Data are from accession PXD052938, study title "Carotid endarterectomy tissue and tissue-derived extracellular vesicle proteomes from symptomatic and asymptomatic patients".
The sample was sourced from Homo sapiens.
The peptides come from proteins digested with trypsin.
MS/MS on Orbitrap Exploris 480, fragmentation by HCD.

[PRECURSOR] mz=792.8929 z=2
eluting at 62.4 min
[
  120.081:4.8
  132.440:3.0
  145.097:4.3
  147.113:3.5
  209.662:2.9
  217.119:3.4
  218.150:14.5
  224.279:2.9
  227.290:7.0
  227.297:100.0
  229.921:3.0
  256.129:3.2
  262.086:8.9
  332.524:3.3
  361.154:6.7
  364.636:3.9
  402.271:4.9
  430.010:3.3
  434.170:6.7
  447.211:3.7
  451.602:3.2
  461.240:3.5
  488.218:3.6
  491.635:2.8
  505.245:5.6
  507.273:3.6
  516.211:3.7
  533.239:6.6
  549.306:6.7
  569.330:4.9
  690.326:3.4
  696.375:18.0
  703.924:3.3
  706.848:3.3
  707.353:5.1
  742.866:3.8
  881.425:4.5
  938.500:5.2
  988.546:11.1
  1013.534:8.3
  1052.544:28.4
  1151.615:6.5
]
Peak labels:
Imm-F	120.081
y1	147.113
y2	218.150
y4	402.271
b4	434.170
y8-NH3++	461.240
a5	505.245
b5-NH3	516.211
b5	533.239
y5	549.306
y6	696.375
y8	938.500
y9-CH4SO	988.546
y9	1052.544
y10	1151.615
Proposed peptide: TSMNVNEIFM[+15.9949]AIAK [99%]
Modifications: oxidation on M10; Formula: C68H113N17O22S2; Monoisotopic mass: 1583.7688 Da; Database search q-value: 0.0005; Precursor neutral mass: 1583.771 Da; Residues the ladder does not order: T1-N4, E7-I8, A11-I12